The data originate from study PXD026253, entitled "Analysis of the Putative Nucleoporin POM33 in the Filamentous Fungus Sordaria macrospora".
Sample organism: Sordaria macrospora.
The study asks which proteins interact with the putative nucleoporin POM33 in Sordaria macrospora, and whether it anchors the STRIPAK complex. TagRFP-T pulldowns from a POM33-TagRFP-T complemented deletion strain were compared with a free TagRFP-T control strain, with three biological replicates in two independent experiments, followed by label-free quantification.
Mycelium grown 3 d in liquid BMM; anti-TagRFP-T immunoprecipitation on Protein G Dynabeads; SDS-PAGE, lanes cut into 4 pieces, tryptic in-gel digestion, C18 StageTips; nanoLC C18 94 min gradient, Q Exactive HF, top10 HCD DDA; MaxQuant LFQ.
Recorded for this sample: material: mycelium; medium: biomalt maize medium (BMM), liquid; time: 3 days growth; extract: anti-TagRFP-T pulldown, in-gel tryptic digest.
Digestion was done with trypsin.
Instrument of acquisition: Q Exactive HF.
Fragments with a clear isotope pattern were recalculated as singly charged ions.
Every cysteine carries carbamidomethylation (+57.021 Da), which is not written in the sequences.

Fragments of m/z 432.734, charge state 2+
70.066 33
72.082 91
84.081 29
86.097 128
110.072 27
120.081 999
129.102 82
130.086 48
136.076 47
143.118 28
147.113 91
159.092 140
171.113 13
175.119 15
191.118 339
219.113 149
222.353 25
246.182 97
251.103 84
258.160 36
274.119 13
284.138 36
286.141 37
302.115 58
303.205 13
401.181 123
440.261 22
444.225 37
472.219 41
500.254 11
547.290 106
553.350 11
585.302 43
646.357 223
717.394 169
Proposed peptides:
* FAVDWVK: near certain
Modified residues: none | Molecular formula: C43H61N9O10 | Theoretical neutral mass: 863.4541 Da | Matched intensity: 84% | Backbone bonds with an ion: 5 of 6 | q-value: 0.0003 | Species: Sordaria macrospora | Order taken from the database: D4-W5
Peak labels: 72.082 [V immonium]; 84.081 [K-NH3 immonium]; 120.081 [F immonium]; 129.102 [y(1)-H2O]; 130.086 [y(1)-NH3]; 143.118 [int(AV-CO)]; 147.113 [y(1)]; 159.092 [W immonium]; 171.113 [int(AV)]; 191.118 [a(2)]; 219.113 [b(2)]; 246.182 [y(2)]; 274.119 [int(DW-CO)]; 286.141 [int(AVD)]; 302.115 [int(DW)]; 401.181 [int(VDW)]; 472.219 [int(AVDW)]; 500.254 [int(VDWV)]; 547.290 [y(4)]; 646.357 [y(5)]; 717.394 [y(6)]